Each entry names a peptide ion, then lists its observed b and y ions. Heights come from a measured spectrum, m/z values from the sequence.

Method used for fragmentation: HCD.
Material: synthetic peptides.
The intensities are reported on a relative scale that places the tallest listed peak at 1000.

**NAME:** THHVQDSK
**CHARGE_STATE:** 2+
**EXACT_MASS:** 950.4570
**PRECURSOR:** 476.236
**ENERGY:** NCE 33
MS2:
147.113,"83" <y1>
234.145,"61" <y2>
475.241,"1000" <b4>
850.417,"464" <y7>
END

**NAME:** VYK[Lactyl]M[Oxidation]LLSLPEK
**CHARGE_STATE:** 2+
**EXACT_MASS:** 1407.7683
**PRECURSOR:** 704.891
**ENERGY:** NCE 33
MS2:
147.113,"171" <y1>
263.139,"80" <b2>
276.155,"73" <y2>
373.208,"1000" <y3>
462.249,"28" <b7^2>
463.255,"178" <b3>
486.292,"164" <y4>
573.324,"224" <y5>
573.826,"101" <y9^2>
610.291,"51" <b4>
655.357,"48" <y10^2>
686.408,"173" <y6>
723.375,"33" <b5>
799.492,"224" <y7>
836.459,"18" <b6>
946.528,"234" <y8>
1146.644,"136" <y9>
END

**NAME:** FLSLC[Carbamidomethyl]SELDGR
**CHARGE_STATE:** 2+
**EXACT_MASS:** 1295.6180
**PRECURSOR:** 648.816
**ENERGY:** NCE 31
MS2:
175.119,"1000" <y1>
232.140,"334" <y2>
261.160,"346" <b2>
347.167,"72" <y3>
348.192,"176" <b3>
460.251,"114" <y4>
461.276,"26" <b4>
475.224,"109" <y8^2>
518.740,"14" <y9^2>
575.282,"16" <y10^2>
589.294,"158" <y5>
676.326,"329" <y6>
708.339,"10" <b6>
836.357,"613" <y7>
949.441,"242" <y8>
950.465,"88" <b8>
1036.473,"546" <y9>
1149.557,"86" <y10>
END